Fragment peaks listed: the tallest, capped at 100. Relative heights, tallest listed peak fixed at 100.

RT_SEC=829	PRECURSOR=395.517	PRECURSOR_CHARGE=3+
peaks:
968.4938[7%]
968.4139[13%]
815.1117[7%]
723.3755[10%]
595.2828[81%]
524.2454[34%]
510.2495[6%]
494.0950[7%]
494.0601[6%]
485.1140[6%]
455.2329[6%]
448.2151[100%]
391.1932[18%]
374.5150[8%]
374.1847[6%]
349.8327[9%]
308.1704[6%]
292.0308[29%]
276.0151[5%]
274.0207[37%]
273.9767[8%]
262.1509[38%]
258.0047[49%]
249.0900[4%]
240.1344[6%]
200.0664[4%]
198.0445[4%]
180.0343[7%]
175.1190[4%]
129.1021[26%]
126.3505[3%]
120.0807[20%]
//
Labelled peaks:
- 120.0807: imm F
- 175.1190: y1
- 249.0900: a2
- 262.1509: y2
- 374.1847: p-CH4SO 3+
- 391.1932: y3
- 448.2151: y4
- 510.2495: y9-H2O 2+
- 595.2828: y5
- 723.3755: y6
Rank 1: M(ox)EGQKFGESR
Reliability: 0.99
Other possibilities: nothing close
PTMs: oxidation on M1; Formula: C48H77N15O18S; Measured neutral mass: 1183.529 Da; Residues the ladder does not order: M1-Q4

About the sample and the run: The sample was sourced from Spironucleus salmonicida. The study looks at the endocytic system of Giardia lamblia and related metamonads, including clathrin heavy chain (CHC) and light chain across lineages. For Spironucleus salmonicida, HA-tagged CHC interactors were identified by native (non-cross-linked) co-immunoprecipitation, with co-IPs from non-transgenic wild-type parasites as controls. Proteins were digested with trypsin. The mass spectrometer used for acquisition was Orbitrap Fusion Lumos.